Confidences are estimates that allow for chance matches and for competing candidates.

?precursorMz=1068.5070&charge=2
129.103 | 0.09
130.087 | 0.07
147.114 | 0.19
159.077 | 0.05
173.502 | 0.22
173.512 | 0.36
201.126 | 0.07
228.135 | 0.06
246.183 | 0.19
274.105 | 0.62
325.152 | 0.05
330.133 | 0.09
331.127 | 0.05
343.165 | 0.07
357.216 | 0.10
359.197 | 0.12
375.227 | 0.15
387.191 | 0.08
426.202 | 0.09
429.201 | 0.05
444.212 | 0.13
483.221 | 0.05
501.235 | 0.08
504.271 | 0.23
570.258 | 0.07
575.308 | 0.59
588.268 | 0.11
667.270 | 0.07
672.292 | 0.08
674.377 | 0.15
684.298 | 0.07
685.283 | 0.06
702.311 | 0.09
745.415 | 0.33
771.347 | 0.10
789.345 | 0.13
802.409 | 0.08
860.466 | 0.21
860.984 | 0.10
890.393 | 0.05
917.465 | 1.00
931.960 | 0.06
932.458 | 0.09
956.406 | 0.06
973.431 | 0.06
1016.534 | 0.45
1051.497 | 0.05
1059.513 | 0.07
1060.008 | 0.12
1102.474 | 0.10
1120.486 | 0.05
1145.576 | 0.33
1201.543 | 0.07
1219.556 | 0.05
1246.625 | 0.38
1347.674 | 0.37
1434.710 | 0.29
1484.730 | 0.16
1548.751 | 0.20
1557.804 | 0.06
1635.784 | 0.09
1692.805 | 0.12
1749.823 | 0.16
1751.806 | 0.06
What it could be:
1) TGDLGGSNSTTEVGDAVAEEVK (very strong)
Modified residues: none
Molecular formula: C86H142N24O39
Mass error: +6.0 ppm
Matched intensity: 82%
Bond coverage: 19 of 21
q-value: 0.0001
Species: Saccharomyces cerevisiae
Fragment ions:
129.10 y1-H2O
130.09 y1-NH3
147.11 y1
159.08 b2
228.14 int LGG
246.18 y2
274.11 b3
330.13 int AEE
343.17 int GDLG
357.22 y3-H2O
359.20 a4
375.23 y3
387.19 b4
426.20 b5-H2O
429.20 int VAEE
444.21 b5
483.22 b6-H2O
501.24 b6
504.27 y4
570.26 b7-H2O
575.31 y5
588.27 b7
674.38 y6
684.30 b8-H2O
685.28 b8-NH3
702.31 b8
745.42 y7
789.35 b9
890.39 b10
917.47 y9
931.96 y19(2+)
932.46 y19(2+)+i
973.43 b11-H2O
1016.53 y10
1059.51 prec-H2O(2+)
1060.01 prec-H2O(2+)+i
1102.47 b12-H2O
1120.49 b12
1145.58 y11
1201.54 b13-H2O
1219.56 b13
1246.63 y12
1347.67 y13
1434.71 y14
1548.75 y15
1635.78 y16
1692.81 y17
1749.82 y18

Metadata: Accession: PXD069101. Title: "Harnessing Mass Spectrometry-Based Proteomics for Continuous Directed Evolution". The sample is from Saccharomyces cerevisiae. The sample: method: nano C18 LC, Orbitrap Fusion DDA, label-free. Peptides were generated by digestion with trypsin. The fragments were produced by HCD.